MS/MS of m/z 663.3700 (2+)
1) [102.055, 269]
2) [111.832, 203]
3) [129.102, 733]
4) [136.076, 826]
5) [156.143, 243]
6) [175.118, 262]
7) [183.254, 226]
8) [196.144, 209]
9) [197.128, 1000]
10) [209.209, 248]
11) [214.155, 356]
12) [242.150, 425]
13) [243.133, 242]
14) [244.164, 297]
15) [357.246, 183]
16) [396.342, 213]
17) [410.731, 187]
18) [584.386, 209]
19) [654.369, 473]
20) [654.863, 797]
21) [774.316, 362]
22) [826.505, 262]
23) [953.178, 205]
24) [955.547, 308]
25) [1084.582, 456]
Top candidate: QLEEEIARLPK
Posterior probability: 0.90
PTMs: none
Chemical formula: C58H100N16O19
Monoisotopic mass: 1324.7351 Da
Share of listed intensity explained: 54%
Backbone bonds with an ion: 6 of 10
Stretches of unproven order: Q1-L2, E5-I6, A7-R8, P10-K11
Peak annotations: imm(E) = 102.055, y1-H2O = 129.102, a2 = 214.155, b2 = 242.150, int. LE = 243.133, y2 = 244.164, y3 = 357.246, y5 = 584.386, parent-H2O++ = 654.369, parent-NH3++ = 654.863, y7 = 826.505, y8 = 955.547, y9 = 1084.582

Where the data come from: This one is from Homo sapiens. Conditions of this sample: run type: fraction series; material: kidney cortex biopsy, pooled; fraction: gel slice 09. The digest was prepared with trypsin. What were the spectra measured on? Q Exactive HF.